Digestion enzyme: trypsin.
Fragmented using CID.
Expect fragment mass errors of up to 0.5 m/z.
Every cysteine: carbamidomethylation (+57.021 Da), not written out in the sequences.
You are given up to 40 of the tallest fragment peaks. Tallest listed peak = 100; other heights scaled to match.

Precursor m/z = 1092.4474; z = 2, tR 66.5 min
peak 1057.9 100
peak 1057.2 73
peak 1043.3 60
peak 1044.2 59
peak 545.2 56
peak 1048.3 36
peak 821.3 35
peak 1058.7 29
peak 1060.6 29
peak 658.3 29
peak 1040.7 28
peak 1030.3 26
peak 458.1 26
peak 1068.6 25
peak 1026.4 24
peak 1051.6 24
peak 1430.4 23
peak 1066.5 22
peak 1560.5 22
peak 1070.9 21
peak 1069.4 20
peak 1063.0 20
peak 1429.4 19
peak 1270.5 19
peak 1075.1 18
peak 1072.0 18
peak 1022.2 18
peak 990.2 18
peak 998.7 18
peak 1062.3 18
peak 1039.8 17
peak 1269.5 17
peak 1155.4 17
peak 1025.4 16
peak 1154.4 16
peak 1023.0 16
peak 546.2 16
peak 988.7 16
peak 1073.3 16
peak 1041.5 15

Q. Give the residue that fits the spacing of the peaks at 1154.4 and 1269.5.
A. The spacing of 115.1 matches aspartate (D), whose residue mass is 115.0.

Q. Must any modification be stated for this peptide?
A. No modification to report.

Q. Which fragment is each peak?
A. y5 545.2 | y7 821.3 | y6 658.3 | b8 1030.3 | y4 458.1 | y13 1560.5 | y12 1429.4 | y17-H2O 2+ 1039.8 | y11 1269.5 | y9 1025.4 | y10 1154.4 | y5 isotope 546.2

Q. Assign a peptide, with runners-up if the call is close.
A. STCQFMCDEGFYLSGPER (prob. 99%)